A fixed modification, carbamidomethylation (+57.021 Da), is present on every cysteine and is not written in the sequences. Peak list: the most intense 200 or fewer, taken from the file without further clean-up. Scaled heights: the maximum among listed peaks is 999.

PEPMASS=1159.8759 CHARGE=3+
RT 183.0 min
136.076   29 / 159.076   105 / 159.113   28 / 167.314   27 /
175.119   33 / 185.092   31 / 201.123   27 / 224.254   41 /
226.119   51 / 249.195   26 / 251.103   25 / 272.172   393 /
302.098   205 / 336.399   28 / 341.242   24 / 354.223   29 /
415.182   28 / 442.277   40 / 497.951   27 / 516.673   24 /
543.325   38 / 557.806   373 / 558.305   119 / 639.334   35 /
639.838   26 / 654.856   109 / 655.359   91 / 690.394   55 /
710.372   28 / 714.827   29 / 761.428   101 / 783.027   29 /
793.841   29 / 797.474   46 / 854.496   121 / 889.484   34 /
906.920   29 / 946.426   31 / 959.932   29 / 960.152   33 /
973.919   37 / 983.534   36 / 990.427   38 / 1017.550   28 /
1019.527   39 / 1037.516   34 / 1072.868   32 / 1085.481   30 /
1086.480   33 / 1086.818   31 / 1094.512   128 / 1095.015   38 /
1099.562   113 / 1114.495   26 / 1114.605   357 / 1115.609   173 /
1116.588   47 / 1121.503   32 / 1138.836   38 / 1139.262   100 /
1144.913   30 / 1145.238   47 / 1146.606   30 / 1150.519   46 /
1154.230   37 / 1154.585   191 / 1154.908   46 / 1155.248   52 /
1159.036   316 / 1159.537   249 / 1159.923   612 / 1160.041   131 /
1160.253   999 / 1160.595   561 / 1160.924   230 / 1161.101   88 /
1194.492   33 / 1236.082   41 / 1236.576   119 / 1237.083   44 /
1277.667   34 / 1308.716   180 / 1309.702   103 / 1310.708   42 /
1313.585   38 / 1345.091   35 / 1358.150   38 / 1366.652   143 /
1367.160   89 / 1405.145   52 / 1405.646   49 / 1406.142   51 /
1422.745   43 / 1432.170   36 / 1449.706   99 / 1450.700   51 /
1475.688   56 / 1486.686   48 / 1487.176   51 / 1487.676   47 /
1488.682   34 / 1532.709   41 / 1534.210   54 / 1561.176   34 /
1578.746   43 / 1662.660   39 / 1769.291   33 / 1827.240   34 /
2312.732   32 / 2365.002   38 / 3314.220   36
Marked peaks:
ion	m/z
y1 +R	175.119
y2 +P	272.172
y4 +GI	442.277
y5 +T	543.325
y6 +F	690.394
y7 +A	761.428
y8 +Q	889.484
y9 +Q	1017.550
y10 +P	1114.605
y10++	557.806
y11 +Y	1277.667
y11++	639.334
y13 +GD	1449.706
y14 +E	1578.746
y23++	1236.082
b3 +DAD	302.098
b4 +L	415.182
b9-NH3	990.427
b10-H2O	1086.480
a2	159.076
internal LS	201.123
internal PQ	226.119
immonium Y	136.076
y10++ M+1	558.305
y11++ M+1	639.838
y10 M+1	1115.609
y23++ M+1	1236.576
y23++ M+2	1237.083
y13 M+1	1450.700
Possible peptides:
1. DADLNSMFLPHENGLSSAEGDYPQQAFTGIPR (probable)
Modified residues: none; Chemical formula: C151H225N41O52S; Calculated monoisotopic mass: 3476.5943 Da; Precursor error: +3.3 ppm; Cleavages seen: 15 of 31; Residues the ladder does not order: D1-D3, N5-L9, P10-A18, G20-D21, G29-I30

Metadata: The origin of the sample is Homo sapiens. Conditions of this sample: material: cells; strain: 143B.TK- and its rho0 derivative (mixed); method: SILAC labelling, Q Exactive; silac mix: rho0 cells versus parental 143B.TK- cells. The proteins were cleaved with trypsin. Note that fragmentation was by HCD.